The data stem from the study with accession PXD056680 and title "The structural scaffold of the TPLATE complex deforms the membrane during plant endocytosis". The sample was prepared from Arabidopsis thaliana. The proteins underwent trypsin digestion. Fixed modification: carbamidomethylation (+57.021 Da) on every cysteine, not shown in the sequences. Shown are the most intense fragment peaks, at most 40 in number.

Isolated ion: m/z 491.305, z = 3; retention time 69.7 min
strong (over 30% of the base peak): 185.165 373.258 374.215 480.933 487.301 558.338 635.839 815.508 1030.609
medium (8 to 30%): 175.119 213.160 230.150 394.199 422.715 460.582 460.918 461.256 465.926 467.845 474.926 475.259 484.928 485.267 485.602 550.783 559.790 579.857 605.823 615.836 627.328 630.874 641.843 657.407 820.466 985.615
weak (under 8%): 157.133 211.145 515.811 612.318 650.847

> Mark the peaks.
175.119 is y1 +R | 374.215 is y3 +AQ | 487.301 is y4 +L | 558.338 is y5 +A | 657.407 is y6 +V | 820.466 is y7 +Y | 1030.609 is y9 +PL | 515.811 is y9 2+ | 579.857 is y10 2+ +K | 213.160 is b2 +IV | 815.508 is b7 | 985.615 is b9 +VA | 185.165 is a2 | 211.145 is internal-PL | 230.150 is internal-TK

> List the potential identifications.
IVTKPLYVALAQR (very high, 99%)

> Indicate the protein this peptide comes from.
Polyadenylate-binding protein 8 (PAB8, Q9FXA2), residues 392 to 404 (shared; other genes: 3).

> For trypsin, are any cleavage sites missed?
It has none.

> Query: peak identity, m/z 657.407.
mz=657.407; ion=y6; description=the last 6 residues (VALAQR), charge 1+

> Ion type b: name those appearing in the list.
b2, b7 and b9.